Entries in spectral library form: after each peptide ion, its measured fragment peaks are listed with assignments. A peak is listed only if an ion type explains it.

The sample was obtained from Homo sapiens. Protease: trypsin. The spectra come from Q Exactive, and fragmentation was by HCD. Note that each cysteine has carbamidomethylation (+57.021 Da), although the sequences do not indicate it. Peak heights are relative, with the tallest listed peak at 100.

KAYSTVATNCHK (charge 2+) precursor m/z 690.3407
	129.102, 100.0 [y1-H2O]
	1180.538, 77.5 [y10]
	730.328, 74.9 [y6]
	1017.476, 70.7 [y9]
	1251.576, 58.3 [y11]
	930.443, 43.0 [y8]
	829.396, 39.8 [y7]
	659.291, 34.5 [y5]
	681.333, 34.0 [prec-H2O++]
	110.071, 33.2 [imm H]
	626.291, 28.4 [y11++]
	363.202, 19.8 [b3]
	284.171, 19.5 [y2]
	200.139, 19.2 [b2]
	1096.506, 16.6 [b10]
	444.201, 15.2 [y3]
	345.192, 15.1 [b3-H2O]
	558.244, 15.0 [y4]
	650.349, 14.4 [b6]
	590.773, 13.9 [y10++]
	1233.564, 11.7 [b11]
	101.108, 11.5 [a1]
	999.465, 11.2 [y9-H2O]
	266.161, 10.6 [y2-H2O]
	712.317, 10.3 [y6-H2O]
	147.112, 9.9 [y1]
	183.113, 9.7 [b2-NH3]
	450.234, 9.5 [b4]
	1162.526, 9.2 [y10-H2O]
	182.129, 8.9 [b2-H2O]
	551.280, 8.4 [b5]
	721.388, 7.8 [b7]
	432.223, 7.6 [b4-H2O]
	622.355, 7.3 [a6]
	617.287, 7.3 [b11++]
	136.076, 6.9 [imm Y]
	632.340, 6.6 [b6-H2O]
	912.436, 6.0 [y8-H2O]
	335.208, 6.0 [a3]
	133.043, 5.7 [imm C(cam)]
	822.433, 5.4 [b8]
	936.475, 5.3 [b9]
	207.113, 5.1 [internal AY-CO]
	533.270, 5.0 [b5-H2O]
	346.175, 4.9 [b3-NH3]
	509.242, 4.8 [y9++]
	1078.494, 4.7 [b10-H2O]
	641.280, 4.6 [y5-H2O]
	617.779, 4.6 [y11-NH3++]
	235.107, 4.5 [internal AY]
	811.386, 4.5 [y7-H2O]
	456.720, 4.3 [y8-H2O++]
	713.305, 4.2 [y6-NH3]
Confidence: very high